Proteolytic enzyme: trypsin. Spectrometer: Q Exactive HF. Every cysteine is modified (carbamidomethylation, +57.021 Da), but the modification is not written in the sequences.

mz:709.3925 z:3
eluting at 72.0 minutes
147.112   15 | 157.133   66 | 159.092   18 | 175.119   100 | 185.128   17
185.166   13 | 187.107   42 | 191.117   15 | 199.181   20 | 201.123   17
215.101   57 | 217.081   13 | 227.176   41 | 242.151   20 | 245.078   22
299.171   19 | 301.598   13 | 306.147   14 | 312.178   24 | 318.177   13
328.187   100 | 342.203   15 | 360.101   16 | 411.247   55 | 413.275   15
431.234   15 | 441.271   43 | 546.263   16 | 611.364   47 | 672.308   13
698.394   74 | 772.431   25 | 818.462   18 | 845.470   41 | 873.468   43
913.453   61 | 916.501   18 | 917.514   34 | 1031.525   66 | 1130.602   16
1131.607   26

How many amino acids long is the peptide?
Number of residues: 19.

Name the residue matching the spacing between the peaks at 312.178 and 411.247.
The residue mass of valine (V) is 99.068, which matches the gap of 99.069.

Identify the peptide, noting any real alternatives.
VDILLQGEKVDAFSSIVHR
Confidence: confident

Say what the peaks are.
y1+ (175.12), a2+ (187.11), IL-CO internal (199.18), SI internal (201.12), b2+ (215.10), IL internal (227.18), LQ internal (242.15), LQG internal (299.17), AFS internal (306.15), y2+ (312.18), b3+ (328.19), DIL internal (342.20), y3+ (411.25), a4+ (413.28), b4+ (441.27), y5+ (611.36), y6+ (698.39), y7+ (845.47), y8+ (916.50), y9+ (1031.53), y10+ (1130.60)